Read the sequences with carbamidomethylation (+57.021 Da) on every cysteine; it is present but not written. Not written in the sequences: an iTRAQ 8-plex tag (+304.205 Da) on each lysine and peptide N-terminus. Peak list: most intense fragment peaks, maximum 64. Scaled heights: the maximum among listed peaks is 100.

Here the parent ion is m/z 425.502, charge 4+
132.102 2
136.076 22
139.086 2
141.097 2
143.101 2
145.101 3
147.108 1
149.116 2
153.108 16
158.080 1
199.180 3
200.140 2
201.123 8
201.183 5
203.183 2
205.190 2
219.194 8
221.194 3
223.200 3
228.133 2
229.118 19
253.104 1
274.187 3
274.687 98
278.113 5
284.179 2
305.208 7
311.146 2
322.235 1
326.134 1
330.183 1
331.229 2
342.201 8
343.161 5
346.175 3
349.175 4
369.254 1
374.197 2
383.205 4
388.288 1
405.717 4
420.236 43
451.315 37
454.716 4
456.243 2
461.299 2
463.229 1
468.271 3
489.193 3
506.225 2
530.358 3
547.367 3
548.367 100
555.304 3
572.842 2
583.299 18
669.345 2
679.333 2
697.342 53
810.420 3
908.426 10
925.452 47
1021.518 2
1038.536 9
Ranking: {"DYNIDLIPK": "99%"}
Modifications: only the fixed ones
Molecular formula: C64[13C]14H127N17[15N]2O22
Calculated mass: 1697.9813 Da
Cleavages seen: 8 of 8
From protein: Rab GDP dissociation inhibitor (PTTT1_LOCUS21044, A0A8J9S678)
Protein's organism: Phaeodactylum tricornutum
Peaks accounted for: 136.076 -> immonium Y | 200.140 -> int NI-28 | 201.123 -> int ID-28 | 228.133 -> int NI | 229.118 -> int ID | 274.687 -> y2^2 | 278.113 -> int YN | 305.208 -> whole tag | 331.229 -> y3^2 | 342.201 -> int IDL | 343.161 -> int NID | 420.236 -> b1 | 451.315 -> y1 | 456.243 -> int NIDL | 506.225 -> int YNID | 530.358 -> y2-18 | 548.367 -> y2 | 555.304 -> a2 | 583.299 -> b2 | 669.345 -> a3 | 679.333 -> b3-18 | 697.342 -> b3 | 810.420 -> b4 | 908.426 -> b5-17 | 925.452 -> b5 | 1038.536 -> b6

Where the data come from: The sample was prepared from Phaeodactylum tricornutum. Cleaved with trypsin. Tandem mass spectra were obtained on LTQ Orbitrap Velos.